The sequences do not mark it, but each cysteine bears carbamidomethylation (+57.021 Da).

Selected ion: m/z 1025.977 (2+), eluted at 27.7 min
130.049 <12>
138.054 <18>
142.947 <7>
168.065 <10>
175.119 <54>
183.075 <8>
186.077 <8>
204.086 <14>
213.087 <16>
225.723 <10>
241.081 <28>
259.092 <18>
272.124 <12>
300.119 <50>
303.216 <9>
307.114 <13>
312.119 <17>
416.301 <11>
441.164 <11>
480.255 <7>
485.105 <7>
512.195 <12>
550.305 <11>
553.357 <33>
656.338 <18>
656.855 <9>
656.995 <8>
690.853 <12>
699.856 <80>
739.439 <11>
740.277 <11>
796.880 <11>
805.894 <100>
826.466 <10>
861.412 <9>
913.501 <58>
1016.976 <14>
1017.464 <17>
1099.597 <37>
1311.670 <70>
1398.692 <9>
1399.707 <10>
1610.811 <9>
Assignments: 175.119 [y(1)] | 303.216 [y(2)] | 416.301 [y(3)] | 553.357 [y(4)] | 739.439 [y(5)] | 826.466 [y(6)] | 913.501 [y(7)] | 1099.597 [y(9)] | 550.305 [y(9)^2] | 1311.670 [y(11)] | 656.338 [y(11)^2] | 1398.692 [y(12)] | 699.856 [y(12)^2] | 1610.811 [y(14)] | 805.894 [y(14)^2] | 183.075 [b(2)] | 312.119 [b(3)] | 441.164 [b(4)] | 740.277 [b(7)] | 690.853 [y(12)-18^2] | 796.880 [y(14)-18^2] | 861.412 [y(15)-18^2] | 1016.976 [parent-18^2] | 1017.464 [parent-17^2] | 213.087 [internal-PD] | 241.081 [internal-EE-18] | 259.092 [internal-EE] | 300.119 [internal-PDS] | 512.195 [internal-PDSPD] | 1399.707 [y(12) 13C]
Match: [Gln->pyro-Glu]-QAEEPDSPDSVSSWHLKR, probability 99%
Elemental formula: C88H131N25O32
Calculated monoisotopic mass: 2049.9392 Da
Explained intensity: 85%
Neutral mass: 2049.939 Da
Stretches of unproven order: Q1-A2, P5-D6, P8-D9, S10-V11

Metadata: The sample comes from Homo sapiens. Recorded for this sample: material: urine; clinical group: healthy; extract: protein fraction (ultrafiltration retentate, digested); fraction: fraction 6; method: LC-MS/MS, Q Exactive. The spectra were recorded with HCD fragmentation.